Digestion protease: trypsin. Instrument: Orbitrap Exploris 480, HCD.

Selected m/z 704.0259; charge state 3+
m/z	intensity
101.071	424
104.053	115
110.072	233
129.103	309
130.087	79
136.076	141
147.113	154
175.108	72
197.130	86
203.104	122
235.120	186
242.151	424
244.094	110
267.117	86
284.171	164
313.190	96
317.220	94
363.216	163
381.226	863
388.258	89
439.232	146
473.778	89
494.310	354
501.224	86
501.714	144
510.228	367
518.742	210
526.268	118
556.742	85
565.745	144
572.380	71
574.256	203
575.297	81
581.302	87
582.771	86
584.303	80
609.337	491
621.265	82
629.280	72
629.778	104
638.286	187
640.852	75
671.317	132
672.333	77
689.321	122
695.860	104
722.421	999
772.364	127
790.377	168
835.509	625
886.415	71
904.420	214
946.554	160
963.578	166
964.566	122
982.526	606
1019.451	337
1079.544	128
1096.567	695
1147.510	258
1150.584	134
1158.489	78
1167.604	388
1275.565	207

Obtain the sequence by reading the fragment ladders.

The uncharged mass of the precursor at m/z 704.0259 (3+) is 2109.056 Da.

Series: y; read from: C-terminus; start: water plus a proton (19.018):
y1 147.113: +128.095 = K
y2 284.171: +137.058 = H
y3 381.226: +97.055 = P
y4 494.310: +113.084 = L/I
y5 609.337: +115.027 = D
y6 722.421: +113.084 = L/I
y7 835.509: +113.088 = L/I
Step from the final y ion to the whole peptide (MH+): 1274.55 = an unread stretch

b ions read from the N-terminal end; the starting point is a proton (1.007):
b2 203.104: +202.097 = maybe A + M, or C + V, or T + T; order not shown
b4 439.232: +236.128 = maybe H + V; order not shown
b5 526.268: +87.036 = S
b6 689.321: +163.053 = Y
b7 790.377: +101.056 = T
b8 904.420: +114.043 = N
b9 1019.451: +115.031 = D
b10 1147.510: +128.059 = Q
b11 1275.565: +128.055 = Q

Reading, N- to C-terminus: {202.097}{236.128}SYTNDQQLLDLPHK (unresolved stretches are given as masses). Leu and Ile weigh the same, so both are written L.

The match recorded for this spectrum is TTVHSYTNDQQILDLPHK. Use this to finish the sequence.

202.097 Da is TT, whose residues add up to 202.095.
236.128 Da is VH, whose residues add up to 236.127.
Its calculated mass is 2109.049 Da, and the precursor gives 2109.056.

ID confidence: 99%
Interpreted peaks: {"y1 +K": 147.113, "y2 +H": 284.171, "y3 +P": 381.226, "y4 +L": 494.310, "y5 +D": 609.337, "y6 +L": 722.421, "y7 +I": 835.509, "b2 +TT": 203.104, "b4 +VH": 439.232, "b5 +S": 526.268, "b6 +Y": 689.321, "b7 +T": 790.377, "b8 +N": 904.420, "b9 +D": 1019.451, "b9 2+": 510.228, "b10 +Q": 1147.510, "b10 2+": 574.256, "b11 +Q": 1275.565, "b11 2+": 638.286, "y1-H2O": 129.103, "y1-NH3": 130.087, "y3-H2O": 363.216, "y8-NH3 2+": 473.778, "b6-H2O": 671.317, "b7-H2O": 772.364, "b8-H2O": 886.415, "b9-H2O 2+": 501.224, "b9-NH3 2+": 501.714, "b10-NH3 2+": 565.745, "b11-H2O 2+": 629.280, "b11-NH3 2+": 629.778, "a2": 175.108, "internal PH": 235.120, "internal QI": 242.151, "internal DQ": 244.094, "Q immonium": 101.071, "H immonium": 110.072, "Y immonium": 136.076}